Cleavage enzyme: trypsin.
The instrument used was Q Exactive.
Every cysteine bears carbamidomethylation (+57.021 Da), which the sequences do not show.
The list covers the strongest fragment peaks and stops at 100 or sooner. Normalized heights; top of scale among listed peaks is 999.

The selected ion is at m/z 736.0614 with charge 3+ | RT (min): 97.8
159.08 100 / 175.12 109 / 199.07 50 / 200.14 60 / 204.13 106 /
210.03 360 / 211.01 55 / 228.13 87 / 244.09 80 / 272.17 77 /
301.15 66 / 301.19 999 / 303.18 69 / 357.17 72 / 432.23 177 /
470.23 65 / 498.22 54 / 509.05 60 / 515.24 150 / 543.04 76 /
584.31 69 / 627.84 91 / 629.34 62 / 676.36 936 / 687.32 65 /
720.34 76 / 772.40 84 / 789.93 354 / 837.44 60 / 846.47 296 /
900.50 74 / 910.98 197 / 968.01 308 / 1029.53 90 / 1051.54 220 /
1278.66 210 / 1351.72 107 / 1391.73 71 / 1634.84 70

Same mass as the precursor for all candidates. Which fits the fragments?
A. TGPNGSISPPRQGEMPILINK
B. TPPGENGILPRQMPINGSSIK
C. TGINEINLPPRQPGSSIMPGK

Choice C (TGINEINLPPRQPGSSIMPGK).

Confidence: confident
Assignments: 301.19 y3+ | 676.36 y13++ | 789.93 y15++ | 968.01 y18++ | 846.47 y16++ | 910.98 y17++ | 432.23 y4+ | 515.24 b5+ | 1351.72 y13+ | 204.13 y2+ | 159.08 b2+ | 627.84 y12++ | 228.13 internal-IN | 244.09 internal-NE | 357.17 internal-INE | 837.44 b8-H2O+ | 200.14 internal-IN-CO | 498.22 b5-NH3+